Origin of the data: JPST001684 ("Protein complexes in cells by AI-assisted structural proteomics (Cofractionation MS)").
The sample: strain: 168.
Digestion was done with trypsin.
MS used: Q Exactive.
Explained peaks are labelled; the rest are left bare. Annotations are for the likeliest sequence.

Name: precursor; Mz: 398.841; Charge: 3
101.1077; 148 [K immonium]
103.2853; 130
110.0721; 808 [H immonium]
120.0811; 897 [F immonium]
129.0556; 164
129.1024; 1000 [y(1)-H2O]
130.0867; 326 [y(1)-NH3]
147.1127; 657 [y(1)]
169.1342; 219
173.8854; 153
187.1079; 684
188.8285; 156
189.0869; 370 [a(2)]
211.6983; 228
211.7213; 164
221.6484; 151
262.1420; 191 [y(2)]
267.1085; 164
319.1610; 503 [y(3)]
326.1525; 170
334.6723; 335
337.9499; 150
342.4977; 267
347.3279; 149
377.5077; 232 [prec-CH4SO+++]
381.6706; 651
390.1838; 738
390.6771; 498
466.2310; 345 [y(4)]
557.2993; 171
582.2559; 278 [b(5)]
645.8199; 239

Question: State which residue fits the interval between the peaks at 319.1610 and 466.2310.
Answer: The gap amounts to 147.0700; the matching residue is phenylalanine (F) at residue mass 147.0684.

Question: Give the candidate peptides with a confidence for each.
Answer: SEHLDM(ox)FGDK
Conf.: 99%

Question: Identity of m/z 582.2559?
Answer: m/z 582.2559 corresponds to b(5), i.e. the first 5 residues (SEHLD), charge 1+.

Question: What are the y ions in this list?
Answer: y1, y2, y3 and y4.

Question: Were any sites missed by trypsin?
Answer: No missed cleavages.

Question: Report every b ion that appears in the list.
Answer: b5.